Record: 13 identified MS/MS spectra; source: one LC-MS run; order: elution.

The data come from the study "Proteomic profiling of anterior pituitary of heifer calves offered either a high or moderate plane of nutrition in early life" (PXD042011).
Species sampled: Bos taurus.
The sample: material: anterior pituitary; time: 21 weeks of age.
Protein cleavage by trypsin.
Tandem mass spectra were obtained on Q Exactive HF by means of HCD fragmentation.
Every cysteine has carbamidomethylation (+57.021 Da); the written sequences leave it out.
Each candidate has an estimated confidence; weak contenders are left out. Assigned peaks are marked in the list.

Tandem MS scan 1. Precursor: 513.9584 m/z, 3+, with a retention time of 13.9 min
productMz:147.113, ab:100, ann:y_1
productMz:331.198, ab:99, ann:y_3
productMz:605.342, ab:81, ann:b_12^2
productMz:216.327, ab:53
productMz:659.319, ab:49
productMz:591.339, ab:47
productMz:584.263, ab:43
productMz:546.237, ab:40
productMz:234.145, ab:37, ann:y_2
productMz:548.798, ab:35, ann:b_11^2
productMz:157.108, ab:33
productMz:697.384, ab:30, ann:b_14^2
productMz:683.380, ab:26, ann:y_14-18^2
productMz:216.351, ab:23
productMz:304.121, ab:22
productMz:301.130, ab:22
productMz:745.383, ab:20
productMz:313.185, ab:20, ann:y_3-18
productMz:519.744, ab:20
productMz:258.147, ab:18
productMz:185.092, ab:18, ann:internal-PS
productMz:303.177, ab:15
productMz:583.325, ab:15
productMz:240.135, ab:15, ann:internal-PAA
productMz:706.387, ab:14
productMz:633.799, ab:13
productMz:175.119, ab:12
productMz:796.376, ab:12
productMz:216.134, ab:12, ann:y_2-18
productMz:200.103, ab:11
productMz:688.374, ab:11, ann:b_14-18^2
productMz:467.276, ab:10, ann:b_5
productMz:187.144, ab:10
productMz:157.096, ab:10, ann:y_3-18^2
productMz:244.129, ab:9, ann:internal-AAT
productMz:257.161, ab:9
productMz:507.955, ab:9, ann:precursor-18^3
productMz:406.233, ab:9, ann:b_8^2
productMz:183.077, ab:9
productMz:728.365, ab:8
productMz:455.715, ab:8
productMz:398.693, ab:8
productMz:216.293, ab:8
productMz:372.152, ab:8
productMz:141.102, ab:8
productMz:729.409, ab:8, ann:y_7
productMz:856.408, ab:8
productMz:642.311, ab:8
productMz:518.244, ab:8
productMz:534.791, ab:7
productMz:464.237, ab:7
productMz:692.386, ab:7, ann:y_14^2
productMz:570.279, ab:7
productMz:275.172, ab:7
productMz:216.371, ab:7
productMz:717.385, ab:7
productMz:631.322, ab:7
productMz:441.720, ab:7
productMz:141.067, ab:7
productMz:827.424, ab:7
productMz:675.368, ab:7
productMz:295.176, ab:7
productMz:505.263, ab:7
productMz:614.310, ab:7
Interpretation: RPAAATSRPSTLPSK
Probability: 99%
Runners-up: n/a
Monoisotopic mass: 1538.8529 Da
Precursor error: +0.3 ppm

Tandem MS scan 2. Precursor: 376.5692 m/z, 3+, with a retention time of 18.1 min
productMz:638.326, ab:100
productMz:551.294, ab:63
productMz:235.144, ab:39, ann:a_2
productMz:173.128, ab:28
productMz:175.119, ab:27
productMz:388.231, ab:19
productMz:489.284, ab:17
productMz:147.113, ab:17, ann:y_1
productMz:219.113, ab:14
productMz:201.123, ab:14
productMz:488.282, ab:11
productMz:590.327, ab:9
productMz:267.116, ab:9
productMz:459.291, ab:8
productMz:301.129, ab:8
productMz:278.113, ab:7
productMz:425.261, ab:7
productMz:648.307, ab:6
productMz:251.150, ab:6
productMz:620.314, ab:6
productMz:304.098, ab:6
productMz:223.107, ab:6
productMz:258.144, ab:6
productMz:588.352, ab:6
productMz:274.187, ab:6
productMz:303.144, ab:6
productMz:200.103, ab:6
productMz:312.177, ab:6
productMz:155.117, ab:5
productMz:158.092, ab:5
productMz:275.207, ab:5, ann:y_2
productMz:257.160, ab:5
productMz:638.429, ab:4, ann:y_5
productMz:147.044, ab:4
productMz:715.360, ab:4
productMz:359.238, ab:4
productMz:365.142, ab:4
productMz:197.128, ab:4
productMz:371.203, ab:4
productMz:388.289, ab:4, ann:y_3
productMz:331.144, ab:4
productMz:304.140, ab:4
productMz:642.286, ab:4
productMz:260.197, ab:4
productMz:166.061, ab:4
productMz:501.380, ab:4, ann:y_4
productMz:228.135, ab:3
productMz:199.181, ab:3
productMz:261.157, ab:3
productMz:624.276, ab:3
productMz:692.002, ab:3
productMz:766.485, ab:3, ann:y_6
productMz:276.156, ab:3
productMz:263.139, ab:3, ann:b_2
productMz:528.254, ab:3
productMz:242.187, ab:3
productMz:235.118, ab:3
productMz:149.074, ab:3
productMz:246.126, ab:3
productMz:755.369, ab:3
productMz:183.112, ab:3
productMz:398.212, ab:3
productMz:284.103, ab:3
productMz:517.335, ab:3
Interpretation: VYVQHLLKK
Probability: 90%
Runners-up: n/a
Monoisotopic mass: 1126.6863 Da
Precursor error: -0.4 ppm

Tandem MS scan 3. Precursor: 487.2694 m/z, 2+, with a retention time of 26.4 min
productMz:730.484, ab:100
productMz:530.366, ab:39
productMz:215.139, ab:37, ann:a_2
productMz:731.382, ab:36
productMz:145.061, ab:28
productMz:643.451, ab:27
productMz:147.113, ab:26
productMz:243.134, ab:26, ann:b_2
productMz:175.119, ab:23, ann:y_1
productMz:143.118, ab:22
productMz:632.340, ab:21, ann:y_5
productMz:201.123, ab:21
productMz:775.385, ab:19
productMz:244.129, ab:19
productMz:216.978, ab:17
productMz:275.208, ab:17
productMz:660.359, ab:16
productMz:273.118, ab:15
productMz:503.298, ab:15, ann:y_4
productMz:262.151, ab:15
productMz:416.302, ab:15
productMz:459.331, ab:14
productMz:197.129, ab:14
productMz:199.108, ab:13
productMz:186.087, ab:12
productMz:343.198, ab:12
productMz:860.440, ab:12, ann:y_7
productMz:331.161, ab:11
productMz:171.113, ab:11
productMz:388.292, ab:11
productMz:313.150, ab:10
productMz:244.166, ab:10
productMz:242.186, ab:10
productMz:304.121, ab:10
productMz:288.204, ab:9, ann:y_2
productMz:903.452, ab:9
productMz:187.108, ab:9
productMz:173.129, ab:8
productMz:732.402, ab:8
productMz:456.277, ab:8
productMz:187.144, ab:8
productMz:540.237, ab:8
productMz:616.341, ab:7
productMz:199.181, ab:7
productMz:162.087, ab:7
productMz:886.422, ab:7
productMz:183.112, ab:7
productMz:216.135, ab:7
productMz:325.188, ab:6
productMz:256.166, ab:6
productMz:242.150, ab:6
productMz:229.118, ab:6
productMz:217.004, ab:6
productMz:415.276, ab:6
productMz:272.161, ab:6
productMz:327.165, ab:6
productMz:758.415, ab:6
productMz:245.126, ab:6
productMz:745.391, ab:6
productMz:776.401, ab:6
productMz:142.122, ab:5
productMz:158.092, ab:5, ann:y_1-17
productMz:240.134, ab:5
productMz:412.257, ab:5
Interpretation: LEVEQSLR
Probability: 98%
Runners-up: n/a
Monoisotopic mass: 972.5240 Da
Precursor error: +0.2 ppm
Probably mixed in: SGVSLAALKK (2+, m/z 487.31): b_2 145.061, y_1 147.113, b_3 244.129, y_2 275.208, b_4 331.161, y_3 388.292, y_4 459.331, y_5 530.366, y_6 643.451, y_7 730.484

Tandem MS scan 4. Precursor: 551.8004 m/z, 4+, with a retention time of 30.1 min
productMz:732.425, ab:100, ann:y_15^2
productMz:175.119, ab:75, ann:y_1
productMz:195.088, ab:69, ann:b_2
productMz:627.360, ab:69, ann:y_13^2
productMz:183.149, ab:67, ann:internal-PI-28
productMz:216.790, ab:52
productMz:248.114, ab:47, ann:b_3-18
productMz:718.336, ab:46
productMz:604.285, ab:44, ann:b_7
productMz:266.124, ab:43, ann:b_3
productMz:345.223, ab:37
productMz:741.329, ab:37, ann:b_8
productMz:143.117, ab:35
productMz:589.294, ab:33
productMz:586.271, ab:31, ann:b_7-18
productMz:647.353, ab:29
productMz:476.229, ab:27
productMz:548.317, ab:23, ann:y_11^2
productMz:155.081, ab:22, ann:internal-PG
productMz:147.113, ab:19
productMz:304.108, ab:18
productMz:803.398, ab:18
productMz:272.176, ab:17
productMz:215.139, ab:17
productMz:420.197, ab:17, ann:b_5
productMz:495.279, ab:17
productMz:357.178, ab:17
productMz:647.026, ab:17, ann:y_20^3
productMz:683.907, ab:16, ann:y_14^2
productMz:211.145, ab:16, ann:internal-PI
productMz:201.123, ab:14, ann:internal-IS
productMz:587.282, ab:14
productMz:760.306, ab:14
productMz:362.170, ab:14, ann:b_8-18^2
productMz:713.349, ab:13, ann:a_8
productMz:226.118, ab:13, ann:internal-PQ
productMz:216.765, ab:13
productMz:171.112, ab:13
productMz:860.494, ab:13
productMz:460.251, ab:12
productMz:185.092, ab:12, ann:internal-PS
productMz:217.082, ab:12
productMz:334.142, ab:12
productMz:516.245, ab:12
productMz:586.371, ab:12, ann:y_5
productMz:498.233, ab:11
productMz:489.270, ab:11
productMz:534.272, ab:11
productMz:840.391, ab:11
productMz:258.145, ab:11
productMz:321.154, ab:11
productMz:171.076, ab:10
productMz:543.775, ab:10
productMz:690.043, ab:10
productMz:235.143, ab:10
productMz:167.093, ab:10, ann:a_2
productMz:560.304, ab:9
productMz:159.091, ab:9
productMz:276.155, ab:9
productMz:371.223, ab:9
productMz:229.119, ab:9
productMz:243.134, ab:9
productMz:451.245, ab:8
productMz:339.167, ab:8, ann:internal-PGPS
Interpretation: HGAPGPSHPISAPQAAAAAALRR
Probability: 90%
Runners-up: n/a
Monoisotopic mass: 2203.1723 Da
Precursor error: +0.1 ppm

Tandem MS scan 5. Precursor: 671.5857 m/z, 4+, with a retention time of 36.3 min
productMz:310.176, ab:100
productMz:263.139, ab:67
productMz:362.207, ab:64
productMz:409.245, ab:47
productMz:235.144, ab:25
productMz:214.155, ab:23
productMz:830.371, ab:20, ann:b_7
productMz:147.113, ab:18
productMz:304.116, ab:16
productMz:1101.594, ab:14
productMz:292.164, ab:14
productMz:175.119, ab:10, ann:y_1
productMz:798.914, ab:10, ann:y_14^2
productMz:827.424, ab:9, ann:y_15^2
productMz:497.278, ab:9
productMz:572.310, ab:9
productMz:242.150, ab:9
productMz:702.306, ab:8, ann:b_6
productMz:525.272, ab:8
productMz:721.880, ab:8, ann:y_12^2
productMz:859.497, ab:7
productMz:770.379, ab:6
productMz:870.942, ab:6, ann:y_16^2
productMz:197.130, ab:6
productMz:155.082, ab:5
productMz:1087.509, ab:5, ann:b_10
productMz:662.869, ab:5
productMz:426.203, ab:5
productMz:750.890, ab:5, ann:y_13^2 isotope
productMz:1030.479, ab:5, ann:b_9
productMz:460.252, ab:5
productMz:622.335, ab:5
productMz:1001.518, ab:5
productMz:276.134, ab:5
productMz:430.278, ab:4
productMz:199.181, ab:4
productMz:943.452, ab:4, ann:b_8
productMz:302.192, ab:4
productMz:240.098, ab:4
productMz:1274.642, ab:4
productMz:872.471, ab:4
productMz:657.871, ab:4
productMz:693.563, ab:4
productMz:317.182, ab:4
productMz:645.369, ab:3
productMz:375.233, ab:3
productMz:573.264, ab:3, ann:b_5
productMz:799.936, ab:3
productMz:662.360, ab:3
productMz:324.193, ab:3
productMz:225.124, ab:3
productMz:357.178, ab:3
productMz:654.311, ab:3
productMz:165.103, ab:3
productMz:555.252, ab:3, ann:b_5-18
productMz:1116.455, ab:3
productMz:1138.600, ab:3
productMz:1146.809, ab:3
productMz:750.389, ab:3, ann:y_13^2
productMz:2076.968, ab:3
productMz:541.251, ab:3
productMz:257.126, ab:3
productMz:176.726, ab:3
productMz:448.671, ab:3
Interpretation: ERESAEQLSGPGPSLRPQNSTTWR
Probability: 90%
Runners-up: n/a
Monoisotopic mass: 2682.3110 Da
Precursor error: +1.0 ppm

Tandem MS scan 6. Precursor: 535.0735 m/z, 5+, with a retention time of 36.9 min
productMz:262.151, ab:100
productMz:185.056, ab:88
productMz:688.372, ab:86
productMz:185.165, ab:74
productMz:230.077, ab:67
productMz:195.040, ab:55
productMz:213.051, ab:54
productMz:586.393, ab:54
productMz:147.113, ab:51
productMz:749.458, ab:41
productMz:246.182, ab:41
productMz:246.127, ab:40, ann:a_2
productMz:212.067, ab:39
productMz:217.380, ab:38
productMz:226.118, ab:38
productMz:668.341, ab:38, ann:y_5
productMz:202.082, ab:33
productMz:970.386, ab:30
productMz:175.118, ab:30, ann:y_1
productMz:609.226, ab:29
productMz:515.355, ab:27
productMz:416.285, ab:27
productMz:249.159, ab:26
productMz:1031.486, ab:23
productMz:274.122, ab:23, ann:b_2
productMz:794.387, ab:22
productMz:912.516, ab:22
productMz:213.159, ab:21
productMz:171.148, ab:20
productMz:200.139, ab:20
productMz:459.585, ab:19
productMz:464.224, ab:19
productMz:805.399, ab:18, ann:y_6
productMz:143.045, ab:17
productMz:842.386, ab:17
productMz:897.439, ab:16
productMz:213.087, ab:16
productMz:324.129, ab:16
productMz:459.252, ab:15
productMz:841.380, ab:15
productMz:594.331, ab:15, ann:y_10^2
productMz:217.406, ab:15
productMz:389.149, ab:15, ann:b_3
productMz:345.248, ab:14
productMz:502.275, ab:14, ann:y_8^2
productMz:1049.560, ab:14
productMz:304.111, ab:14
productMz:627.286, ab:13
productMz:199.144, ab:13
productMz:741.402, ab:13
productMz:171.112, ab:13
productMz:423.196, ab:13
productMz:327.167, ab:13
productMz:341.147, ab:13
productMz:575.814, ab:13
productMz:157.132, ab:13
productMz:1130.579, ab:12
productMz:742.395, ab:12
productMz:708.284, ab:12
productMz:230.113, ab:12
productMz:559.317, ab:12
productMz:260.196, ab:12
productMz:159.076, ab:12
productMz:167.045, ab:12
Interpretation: CLDATAQRVPDQEALVVHHENIR
Probability: 90%
Runners-up: n/a
Monoisotopic mass: 2670.3296 Da
Precursor error: +0.6 ppm
Probably mixed in: DNPQTHYYAVAVVK (3+, m/z 535.61): y_1 147.113, b_2 230.077, y_2 246.182, y_3 345.248, y_4 416.285, y_5 515.355, y_6 586.393, y_7 749.458, y_8 912.516

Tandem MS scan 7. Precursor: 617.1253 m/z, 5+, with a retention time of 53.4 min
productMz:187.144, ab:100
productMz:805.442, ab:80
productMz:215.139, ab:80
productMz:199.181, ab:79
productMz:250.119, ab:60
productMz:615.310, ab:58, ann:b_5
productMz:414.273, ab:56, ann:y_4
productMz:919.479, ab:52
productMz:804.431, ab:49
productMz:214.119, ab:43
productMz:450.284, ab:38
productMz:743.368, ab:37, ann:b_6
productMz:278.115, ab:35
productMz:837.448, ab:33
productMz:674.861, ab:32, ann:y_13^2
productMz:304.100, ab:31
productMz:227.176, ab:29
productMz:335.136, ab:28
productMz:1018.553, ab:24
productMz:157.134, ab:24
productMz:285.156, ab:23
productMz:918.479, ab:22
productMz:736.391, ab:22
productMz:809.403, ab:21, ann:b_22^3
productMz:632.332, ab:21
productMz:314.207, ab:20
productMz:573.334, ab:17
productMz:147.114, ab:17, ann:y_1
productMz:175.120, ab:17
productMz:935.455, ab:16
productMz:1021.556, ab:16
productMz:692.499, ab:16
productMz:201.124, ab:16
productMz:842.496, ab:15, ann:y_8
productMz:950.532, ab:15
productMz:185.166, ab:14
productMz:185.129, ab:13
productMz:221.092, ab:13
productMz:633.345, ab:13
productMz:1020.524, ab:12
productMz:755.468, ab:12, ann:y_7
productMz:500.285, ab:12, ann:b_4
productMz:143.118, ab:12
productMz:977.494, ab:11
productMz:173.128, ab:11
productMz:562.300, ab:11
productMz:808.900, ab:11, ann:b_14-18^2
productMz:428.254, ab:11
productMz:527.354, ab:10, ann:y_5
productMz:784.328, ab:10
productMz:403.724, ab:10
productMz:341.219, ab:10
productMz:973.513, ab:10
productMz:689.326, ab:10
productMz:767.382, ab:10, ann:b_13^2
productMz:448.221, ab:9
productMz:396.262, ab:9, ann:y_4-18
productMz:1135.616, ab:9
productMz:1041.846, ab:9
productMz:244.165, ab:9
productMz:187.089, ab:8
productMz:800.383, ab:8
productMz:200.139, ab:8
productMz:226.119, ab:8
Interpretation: IRETDQPQEVHSLTVPGSQHSVEIPGLK
Probability: 90%
Runners-up: n/a
Monoisotopic mass: 3080.5891 Da
Precursor error: +0.3 ppm

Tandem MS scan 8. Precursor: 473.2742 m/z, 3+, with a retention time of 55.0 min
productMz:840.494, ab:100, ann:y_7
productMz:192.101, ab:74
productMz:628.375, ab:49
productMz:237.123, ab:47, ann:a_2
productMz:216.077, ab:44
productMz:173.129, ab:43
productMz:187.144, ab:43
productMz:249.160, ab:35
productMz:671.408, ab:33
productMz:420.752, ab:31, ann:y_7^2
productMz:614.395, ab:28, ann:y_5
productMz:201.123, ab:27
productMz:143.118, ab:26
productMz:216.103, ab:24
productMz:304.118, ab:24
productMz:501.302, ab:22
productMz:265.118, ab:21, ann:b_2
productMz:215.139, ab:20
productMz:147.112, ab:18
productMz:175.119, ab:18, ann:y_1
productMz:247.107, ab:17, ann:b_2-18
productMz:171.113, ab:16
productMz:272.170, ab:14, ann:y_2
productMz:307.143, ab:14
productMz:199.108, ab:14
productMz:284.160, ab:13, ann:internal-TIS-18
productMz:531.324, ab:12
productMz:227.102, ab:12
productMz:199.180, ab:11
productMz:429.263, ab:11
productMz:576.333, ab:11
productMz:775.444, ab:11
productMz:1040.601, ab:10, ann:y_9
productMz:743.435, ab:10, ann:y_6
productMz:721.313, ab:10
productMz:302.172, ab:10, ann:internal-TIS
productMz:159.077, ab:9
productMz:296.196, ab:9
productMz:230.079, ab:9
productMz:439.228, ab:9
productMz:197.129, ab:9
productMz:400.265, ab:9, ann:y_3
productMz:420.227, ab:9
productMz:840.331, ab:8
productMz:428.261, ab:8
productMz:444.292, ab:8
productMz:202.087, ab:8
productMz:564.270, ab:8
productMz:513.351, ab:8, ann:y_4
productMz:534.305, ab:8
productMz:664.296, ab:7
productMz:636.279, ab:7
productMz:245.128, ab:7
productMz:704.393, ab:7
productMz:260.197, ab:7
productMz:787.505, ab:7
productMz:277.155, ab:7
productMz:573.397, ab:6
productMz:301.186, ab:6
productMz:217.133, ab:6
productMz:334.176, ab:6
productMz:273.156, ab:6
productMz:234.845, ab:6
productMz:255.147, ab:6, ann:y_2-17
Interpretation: YTISIPETLKPR
Probability: 99%
Runners-up: n/a
Monoisotopic mass: 1416.7977 Da
Precursor error: +2.2 ppm

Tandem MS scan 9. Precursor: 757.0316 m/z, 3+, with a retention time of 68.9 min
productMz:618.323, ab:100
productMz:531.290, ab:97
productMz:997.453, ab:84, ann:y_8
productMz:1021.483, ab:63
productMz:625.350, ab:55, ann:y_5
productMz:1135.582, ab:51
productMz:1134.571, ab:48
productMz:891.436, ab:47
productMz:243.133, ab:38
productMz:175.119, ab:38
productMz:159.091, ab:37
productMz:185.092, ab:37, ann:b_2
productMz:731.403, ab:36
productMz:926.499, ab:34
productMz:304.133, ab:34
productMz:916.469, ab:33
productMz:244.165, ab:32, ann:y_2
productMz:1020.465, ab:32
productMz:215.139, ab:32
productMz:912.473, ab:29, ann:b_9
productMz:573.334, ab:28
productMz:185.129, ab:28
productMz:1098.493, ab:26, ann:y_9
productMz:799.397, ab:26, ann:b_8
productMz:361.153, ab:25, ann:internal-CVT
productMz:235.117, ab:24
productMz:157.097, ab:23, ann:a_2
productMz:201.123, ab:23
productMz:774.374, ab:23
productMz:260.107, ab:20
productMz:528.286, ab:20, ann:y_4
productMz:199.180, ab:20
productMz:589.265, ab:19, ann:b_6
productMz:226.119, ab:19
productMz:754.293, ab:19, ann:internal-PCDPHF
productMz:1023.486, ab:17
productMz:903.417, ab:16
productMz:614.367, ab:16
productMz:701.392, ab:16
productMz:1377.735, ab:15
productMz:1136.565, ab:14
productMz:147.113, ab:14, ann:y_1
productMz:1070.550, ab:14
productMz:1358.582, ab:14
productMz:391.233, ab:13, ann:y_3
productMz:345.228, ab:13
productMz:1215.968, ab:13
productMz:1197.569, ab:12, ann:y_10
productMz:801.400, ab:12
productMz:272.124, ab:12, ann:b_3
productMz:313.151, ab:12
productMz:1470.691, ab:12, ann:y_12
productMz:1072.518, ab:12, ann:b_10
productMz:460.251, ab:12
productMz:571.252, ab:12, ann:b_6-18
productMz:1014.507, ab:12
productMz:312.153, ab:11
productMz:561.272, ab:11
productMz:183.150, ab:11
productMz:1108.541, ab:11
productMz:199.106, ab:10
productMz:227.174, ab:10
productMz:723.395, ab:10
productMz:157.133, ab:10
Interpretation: SPSPGYPLICVTPCDPHFPK
Probability: 99%
Runners-up: n/a
Monoisotopic mass: 2268.0707 Da
Precursor error: +1.0 ppm
Probably mixed in: IIGVHQEDELLECLSPATSR (3+, m/z 756.38): y_1 175.119, b_2 227.174, y_5 531.290, y_6 618.323, y_7 731.403, y_8 891.436, b_10 1134.571

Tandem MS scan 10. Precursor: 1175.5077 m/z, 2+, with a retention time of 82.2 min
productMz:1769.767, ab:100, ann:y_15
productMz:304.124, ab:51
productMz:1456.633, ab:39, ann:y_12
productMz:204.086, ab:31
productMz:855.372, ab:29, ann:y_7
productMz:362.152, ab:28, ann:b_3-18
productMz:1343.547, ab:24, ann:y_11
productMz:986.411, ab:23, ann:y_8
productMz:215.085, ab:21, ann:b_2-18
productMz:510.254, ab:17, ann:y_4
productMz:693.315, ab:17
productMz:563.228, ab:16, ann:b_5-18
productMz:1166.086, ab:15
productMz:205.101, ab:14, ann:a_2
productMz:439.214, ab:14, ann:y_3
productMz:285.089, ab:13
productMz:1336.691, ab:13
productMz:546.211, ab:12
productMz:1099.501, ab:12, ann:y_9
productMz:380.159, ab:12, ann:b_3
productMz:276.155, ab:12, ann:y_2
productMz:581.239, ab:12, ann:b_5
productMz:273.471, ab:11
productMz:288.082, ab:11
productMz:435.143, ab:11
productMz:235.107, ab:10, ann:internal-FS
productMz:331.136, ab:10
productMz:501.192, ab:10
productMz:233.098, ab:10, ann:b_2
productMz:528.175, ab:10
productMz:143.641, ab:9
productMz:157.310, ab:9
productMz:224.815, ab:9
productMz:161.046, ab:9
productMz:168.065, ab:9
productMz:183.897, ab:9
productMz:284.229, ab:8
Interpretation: MTFSNPSELDELMSEEAYEK
Probability: 99%
Runners-up: n/a
Monoisotopic mass: 2349.0028 Da
Precursor error: -0.8 ppm

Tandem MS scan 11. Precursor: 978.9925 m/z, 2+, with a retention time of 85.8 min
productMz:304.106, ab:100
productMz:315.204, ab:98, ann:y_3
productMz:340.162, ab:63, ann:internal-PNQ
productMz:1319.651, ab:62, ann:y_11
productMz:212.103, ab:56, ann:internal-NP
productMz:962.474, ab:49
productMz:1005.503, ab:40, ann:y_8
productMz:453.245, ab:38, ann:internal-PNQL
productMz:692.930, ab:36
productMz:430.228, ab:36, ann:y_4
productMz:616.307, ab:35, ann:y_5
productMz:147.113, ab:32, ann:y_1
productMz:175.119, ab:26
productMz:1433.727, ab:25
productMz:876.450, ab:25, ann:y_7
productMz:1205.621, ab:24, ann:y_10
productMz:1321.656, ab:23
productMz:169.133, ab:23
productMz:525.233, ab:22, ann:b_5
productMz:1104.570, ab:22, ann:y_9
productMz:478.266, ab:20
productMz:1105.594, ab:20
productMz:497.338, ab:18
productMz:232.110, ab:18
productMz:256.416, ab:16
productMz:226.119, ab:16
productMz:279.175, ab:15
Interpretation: ANPNQLNTVEFLWDPAK
Probability: 99%
Runners-up: n/a
Monoisotopic mass: 1955.9741 Da
Precursor error: -1.9 ppm

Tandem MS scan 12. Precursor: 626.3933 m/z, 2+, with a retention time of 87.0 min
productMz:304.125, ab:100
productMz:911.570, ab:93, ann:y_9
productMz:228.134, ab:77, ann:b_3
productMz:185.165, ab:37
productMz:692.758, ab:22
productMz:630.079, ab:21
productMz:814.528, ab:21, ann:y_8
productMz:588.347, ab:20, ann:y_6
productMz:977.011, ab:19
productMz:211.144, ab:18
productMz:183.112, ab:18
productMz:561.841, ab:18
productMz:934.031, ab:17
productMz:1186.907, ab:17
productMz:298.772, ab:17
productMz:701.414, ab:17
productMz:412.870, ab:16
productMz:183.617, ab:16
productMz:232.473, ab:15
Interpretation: AGVLPLLTGAIAR
Probability: 90%
Runners-up: n/a
Monoisotopic mass: 1250.7711 Da
Precursor error: +0.8 ppm

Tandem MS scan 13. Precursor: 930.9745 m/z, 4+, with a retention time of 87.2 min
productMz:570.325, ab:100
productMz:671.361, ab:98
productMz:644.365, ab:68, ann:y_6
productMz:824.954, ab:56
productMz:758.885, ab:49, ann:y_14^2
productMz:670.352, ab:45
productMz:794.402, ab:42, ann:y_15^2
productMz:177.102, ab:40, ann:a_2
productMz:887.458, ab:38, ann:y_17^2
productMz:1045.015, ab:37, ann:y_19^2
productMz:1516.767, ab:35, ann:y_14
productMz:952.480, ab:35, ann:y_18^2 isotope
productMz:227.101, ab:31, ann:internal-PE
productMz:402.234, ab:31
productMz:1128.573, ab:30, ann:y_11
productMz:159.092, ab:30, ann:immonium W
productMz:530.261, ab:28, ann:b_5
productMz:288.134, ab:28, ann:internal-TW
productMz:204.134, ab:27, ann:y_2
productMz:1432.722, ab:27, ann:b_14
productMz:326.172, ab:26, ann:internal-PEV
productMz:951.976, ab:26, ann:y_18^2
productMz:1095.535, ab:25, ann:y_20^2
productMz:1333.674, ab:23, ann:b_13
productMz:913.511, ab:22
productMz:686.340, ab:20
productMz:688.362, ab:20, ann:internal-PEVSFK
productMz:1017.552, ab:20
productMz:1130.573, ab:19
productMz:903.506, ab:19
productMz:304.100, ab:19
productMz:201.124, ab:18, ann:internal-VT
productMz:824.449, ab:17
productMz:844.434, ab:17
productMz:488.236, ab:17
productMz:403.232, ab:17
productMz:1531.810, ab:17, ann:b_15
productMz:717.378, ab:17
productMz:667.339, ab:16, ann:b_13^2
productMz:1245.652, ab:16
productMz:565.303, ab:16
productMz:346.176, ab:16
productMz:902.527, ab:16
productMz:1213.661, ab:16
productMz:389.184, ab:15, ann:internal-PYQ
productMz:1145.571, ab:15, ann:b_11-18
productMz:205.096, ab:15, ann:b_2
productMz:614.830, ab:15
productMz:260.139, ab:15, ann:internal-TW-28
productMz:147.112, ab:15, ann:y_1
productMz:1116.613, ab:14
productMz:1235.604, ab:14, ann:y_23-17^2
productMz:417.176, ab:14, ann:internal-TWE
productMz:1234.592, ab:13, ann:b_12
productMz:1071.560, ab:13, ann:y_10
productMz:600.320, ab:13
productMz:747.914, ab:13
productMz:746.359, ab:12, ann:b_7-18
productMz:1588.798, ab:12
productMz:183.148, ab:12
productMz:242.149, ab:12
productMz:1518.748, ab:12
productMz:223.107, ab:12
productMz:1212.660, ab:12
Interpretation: GFPEVSFKPSSAVVVTWESVAPYQGPSKDPTLEGK
Probability: 90%
Runners-up: n/a
Monoisotopic mass: 3719.8723 Da
Precursor error: -0.9 ppm